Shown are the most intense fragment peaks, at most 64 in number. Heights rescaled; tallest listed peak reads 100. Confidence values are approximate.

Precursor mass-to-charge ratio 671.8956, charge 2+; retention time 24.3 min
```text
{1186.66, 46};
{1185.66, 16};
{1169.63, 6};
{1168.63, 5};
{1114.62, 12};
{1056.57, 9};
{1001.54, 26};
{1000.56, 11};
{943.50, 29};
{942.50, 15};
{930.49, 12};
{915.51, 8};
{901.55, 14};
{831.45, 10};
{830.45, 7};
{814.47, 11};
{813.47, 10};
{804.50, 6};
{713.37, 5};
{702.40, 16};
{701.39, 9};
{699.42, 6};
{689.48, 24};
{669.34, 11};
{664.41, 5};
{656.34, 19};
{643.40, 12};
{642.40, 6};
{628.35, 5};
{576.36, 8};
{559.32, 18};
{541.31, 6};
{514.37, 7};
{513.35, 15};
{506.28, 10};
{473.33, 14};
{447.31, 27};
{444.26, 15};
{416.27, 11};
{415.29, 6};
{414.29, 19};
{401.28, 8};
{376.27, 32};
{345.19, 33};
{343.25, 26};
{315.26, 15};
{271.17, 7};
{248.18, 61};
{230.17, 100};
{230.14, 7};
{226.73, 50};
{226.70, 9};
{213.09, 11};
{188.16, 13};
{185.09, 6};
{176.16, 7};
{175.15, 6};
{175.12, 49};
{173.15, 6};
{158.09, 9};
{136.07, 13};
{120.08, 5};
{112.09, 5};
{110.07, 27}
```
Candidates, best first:
1. [+229.1629]-LAVEGNEIIR, 0.99
Modifications: a TMT 6/10/11-plex tag on the N-terminus | Molecular formula: C56[13C]4H104N15[15N]O18 | Calculated monoisotopic mass: 1341.7819 Da | Precursor error: -3.9 ppm | Precursor neutral mass: 1341.777 Da | Peptide ends: one end was not made by the enzyme
Peaks accounted for:
m/z 112.09: Imm-R-NH3
m/z 158.09: y_1-NH3
m/z 175.12: y_1
m/z 230.17: tag ion
m/z 271.17: y_2-NH3
m/z 315.26: a_1
m/z 343.25: b_1
m/z 401.28: y_3
m/z 414.29: b_2
m/z 415.29: b_2 13C
m/z 513.35: b_3
m/z 642.40: b_4
m/z 699.42: b_5
m/z 701.39: y_6
m/z 813.47: b_6
m/z 830.45: y_7
m/z 942.50: b_7
m/z 1000.56: y_9

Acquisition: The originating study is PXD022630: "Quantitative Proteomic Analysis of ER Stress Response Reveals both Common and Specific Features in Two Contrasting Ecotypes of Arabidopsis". The sample was prepared from Arabidopsis thaliana. Experimental condition: material: whole seedlings. The peptides come from proteins digested with trypsin. Acquired on Q Exactive with HCD.